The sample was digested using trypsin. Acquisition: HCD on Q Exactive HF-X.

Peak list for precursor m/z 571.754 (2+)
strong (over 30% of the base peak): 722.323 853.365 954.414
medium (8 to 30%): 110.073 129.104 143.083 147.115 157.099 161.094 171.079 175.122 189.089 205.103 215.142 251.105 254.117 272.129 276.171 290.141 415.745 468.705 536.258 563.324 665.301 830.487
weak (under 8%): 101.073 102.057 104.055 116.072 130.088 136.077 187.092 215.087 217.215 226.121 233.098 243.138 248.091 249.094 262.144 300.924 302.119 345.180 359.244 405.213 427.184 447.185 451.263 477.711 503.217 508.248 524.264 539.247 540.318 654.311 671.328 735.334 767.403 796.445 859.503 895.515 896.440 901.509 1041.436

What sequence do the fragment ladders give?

With m/z 571.754 and charge 2+, the precursor has a neutral mass of 1141.493 Da.

y ladder from the C-terminus, baseline water + proton = 19.018:
y1 175.122: +156.104 = R
y2 276.171: +101.049 = T
y3 405.213: +129.042 = E
y4 536.258: +131.045 = M
y5 665.301: +129.043 = E
y6 722.323: +57.022 = G
y7 853.365: +131.042 = M
y8 954.414: +101.049 = T
What remains between the final y ion and the whole peptide (MH+)? 188.09 = a gap, perhaps S + T

b ladder (N-terminus first), start = proton (1.007):
b2 189.089: +188.082 = a gap, perhaps G + M, or S + T
b3 290.141: +101.052 = T

From these steps alone: [gap 188.082]TMGEMETR.

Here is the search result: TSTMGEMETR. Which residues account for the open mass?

Gap 188.082 -> TS (188.080)
The peptide's calculated mass is 1141.474 Da.

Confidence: almost certain
Labelled peaks:
y1: 175.122
y2: 276.171
y3: 405.213
y4: 536.258
y5: 665.301
y6: 722.323
y7: 853.365
y7++: 427.184
y8: 954.414
y8++: 477.711
b2: 189.089
b3: 290.141
y8-H2O++: 468.705
b2-H2O: 171.079
b3-H2O: 272.129
a2: 161.094
a3: 262.144
internal TM-CO: 205.103
internal TM-H2O: 215.087
internal TM: 233.098
imm. E: 102.057
imm. M: 104.055